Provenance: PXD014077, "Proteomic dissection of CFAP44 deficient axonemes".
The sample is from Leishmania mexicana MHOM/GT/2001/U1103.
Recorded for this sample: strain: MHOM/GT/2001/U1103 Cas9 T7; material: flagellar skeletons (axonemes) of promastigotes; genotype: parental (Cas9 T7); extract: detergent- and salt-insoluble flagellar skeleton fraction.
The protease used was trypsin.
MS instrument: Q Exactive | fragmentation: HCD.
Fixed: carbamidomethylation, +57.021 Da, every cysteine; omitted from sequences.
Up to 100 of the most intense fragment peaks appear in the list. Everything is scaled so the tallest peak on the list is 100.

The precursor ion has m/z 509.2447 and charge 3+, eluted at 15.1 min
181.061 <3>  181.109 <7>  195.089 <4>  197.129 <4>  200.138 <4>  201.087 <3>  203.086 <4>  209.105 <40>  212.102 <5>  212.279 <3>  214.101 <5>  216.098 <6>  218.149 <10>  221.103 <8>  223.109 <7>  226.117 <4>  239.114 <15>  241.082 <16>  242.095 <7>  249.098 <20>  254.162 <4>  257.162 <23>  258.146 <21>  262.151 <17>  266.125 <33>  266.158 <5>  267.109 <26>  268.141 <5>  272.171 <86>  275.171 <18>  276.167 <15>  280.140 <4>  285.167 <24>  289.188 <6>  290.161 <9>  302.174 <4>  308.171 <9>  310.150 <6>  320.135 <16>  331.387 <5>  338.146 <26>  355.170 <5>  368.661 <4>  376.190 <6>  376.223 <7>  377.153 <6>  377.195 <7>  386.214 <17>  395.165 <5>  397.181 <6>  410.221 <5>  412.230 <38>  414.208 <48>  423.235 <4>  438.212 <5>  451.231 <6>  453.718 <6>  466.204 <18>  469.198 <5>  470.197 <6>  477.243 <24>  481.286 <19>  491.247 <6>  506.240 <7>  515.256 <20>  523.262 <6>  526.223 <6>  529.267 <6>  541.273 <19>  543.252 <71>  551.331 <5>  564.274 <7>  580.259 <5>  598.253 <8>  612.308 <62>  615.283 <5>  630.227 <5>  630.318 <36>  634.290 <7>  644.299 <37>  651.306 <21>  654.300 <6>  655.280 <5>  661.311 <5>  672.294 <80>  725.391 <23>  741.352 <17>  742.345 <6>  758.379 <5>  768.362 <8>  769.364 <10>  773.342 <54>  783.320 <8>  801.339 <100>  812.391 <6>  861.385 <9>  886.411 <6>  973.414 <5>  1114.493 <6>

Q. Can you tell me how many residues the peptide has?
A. 12 residues in total.

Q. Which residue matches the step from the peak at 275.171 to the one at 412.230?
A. Delta = 137.059; match: histidine (H) (residue mass 137.059).

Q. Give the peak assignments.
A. y2-H2O 257.162; y2-NH3 258.146; b2-NH3 268.141; y2 275.171; b2 285.167; internal-AEH-H2O 320.135; internal-AEH 338.146; a3 386.214; internal-EHQ 395.165; b3-NH3 397.181; y3 412.230; b3 414.208; internal-LAEH 451.231; internal-AEHQ 466.204; a4 515.256; y4-H2O 523.262; b4-NH3 526.223; y4 541.273; b4 543.252; y5 612.308; a5 644.299; b5 672.294; y6 725.391; a6 773.342; b6-H2O 783.320; b6 801.339; b9 1114.493

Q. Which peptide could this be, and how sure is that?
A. RQEEEELAEHQK
Conf.: very high, 99%
Close rivals: none close
Apparently also in the isolation window: AVHGSSTQHMAEAASSTNSR/4 at m/z 507.98, with y2 262.151; b3 308.171; y3 376.190; y4 477.243; y5 564.274; y6 651.306; b8 768.362